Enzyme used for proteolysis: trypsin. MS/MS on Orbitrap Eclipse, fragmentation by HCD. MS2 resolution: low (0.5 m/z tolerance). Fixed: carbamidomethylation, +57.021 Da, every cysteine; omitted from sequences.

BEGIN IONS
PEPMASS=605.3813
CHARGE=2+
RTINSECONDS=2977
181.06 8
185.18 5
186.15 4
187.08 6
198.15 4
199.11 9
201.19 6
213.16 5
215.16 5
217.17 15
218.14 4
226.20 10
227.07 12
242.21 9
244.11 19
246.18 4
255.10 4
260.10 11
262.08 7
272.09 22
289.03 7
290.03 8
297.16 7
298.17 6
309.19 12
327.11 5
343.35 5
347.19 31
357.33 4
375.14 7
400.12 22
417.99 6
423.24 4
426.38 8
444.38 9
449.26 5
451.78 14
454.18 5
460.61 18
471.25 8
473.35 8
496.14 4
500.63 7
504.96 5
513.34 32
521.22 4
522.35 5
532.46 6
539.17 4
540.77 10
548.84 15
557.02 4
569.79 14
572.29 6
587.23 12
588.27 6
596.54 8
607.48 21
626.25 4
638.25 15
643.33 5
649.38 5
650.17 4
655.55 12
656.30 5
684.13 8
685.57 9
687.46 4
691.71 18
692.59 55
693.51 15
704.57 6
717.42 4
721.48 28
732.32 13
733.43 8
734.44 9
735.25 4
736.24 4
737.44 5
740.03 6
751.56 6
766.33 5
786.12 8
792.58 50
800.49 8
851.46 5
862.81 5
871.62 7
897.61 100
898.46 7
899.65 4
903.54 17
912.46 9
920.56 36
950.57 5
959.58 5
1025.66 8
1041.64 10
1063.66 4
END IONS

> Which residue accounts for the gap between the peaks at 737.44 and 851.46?
The spacing comes out at 114.02. That corresponds to asparagine (N), residue mass 114.04.

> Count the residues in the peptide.
11 residues.

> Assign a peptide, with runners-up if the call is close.
* ALKPDLVNVIK, probability 99%

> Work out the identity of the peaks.
b2 = 185.18; y2-H2O = 242.21; y2 = 260.10; y4 = 473.35; y9++ = 513.34; y10++ = 569.79; y5 = 572.29; b6 = 638.25; y6 = 685.57; b7 = 737.44; y7 = 800.49; b8 = 851.46; y8 = 897.61; y8 M+1 = 898.46; b9 = 950.57; y9 = 1025.66; b10 = 1063.66

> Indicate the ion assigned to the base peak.
m/z 897.61 = y8; the last 8 residues (PDLVNVIK), charge 1+.

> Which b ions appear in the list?
b2, b6, b7, b8, b9 and b10.

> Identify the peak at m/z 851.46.
That's b8 at m/z 851.46, in other words the first 8 residues (ALKPDLVN), charge 1+.

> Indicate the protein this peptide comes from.
DNA polymerase alpha catalytic subunit (Pola1, P33609), residues 524 to 534.